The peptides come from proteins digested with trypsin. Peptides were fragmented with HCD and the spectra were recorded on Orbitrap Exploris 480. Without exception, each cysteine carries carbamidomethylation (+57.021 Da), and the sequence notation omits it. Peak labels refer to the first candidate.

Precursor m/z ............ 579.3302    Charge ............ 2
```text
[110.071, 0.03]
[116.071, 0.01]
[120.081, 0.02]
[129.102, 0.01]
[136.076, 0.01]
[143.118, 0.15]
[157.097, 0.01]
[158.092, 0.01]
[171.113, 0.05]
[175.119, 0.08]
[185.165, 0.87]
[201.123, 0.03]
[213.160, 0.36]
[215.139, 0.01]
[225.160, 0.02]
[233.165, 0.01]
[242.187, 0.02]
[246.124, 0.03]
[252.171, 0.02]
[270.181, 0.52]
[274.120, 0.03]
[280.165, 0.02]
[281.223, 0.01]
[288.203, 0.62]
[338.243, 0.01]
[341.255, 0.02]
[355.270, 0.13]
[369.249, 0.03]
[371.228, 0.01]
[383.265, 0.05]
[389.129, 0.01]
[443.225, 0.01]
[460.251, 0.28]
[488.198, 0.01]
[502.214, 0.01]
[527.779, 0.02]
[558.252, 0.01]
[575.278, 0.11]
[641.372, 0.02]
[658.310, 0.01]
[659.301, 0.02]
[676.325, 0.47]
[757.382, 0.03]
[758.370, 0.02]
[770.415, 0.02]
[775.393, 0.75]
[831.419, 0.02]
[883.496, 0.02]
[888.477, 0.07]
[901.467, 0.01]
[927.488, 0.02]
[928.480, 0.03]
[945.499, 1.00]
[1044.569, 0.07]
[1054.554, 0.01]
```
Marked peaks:
y1 +R 175.119
y2 +L 288.203
y4 +GD 460.251
y5 +D 575.278
y6 +T 676.325
y7 +V 775.393
y8 +I 888.477
y9 +G 945.499
y10 +V 1044.569
b2 +LV 213.160
b3 +G 270.181
b4 +I 383.265
y1-NH3 158.092
y4-NH3 443.225
y5-NH3 558.252
y6-H2O 658.310
y6-NH3 659.301
y7-H2O 757.382
y7-NH3 758.370
y9-H2O 927.488
y9-NH3 928.480
b3-H2O 252.171
a2 185.165
a3 242.187
a4 355.270
internal VG-CO 129.102
internal GI-CO 143.118
internal VG 157.097
internal GI 171.113
internal VT 201.123
internal VGIV 369.249
internal GIVT 371.228
internal TDGD 389.129
Putative peptide: LVGIVTDGDLR (almost certain)
Precursor mass error: +0.6 ppm; Matched intensity: 94%; Cleavages seen: 9 of 10; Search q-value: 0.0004; Observed mass: 1156.646 Da; Stretches of unproven order: G8-D9